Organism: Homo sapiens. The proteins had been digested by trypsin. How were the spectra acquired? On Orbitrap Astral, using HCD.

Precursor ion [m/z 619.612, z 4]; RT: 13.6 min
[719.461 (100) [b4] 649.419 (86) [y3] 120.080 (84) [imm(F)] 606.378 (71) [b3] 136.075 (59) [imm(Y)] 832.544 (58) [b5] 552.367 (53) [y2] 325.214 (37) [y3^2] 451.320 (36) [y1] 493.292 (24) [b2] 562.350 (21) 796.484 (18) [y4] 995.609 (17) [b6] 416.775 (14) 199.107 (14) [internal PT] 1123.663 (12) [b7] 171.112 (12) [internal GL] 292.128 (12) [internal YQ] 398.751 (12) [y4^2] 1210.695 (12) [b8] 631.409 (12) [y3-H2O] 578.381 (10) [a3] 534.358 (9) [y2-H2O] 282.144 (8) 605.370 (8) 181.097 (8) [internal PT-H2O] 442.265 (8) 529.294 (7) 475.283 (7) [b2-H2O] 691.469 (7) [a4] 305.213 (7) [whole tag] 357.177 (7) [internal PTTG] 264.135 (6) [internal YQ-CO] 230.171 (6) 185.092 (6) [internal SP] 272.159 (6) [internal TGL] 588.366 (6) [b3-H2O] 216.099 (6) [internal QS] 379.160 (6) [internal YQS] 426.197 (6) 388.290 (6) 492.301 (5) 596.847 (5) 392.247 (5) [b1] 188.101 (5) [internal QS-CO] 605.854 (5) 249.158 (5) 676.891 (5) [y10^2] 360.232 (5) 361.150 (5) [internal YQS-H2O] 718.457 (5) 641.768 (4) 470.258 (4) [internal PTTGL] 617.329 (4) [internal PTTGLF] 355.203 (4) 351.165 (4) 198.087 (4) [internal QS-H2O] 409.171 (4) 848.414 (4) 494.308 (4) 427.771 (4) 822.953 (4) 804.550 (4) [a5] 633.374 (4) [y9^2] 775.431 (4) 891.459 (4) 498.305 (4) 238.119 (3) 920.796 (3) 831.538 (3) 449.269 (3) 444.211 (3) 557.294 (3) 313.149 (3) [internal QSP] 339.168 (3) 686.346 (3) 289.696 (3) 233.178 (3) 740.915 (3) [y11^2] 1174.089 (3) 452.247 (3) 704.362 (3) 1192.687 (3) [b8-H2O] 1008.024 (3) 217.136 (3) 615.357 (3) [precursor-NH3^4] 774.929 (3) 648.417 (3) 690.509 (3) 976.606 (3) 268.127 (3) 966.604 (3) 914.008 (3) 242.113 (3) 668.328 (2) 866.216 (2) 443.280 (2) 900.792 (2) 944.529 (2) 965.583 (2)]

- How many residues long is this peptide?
  17 residues.

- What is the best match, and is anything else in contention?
  (+304.21)-STLLLYQSPTTGLFPTK(+304.21)
ID confidence: high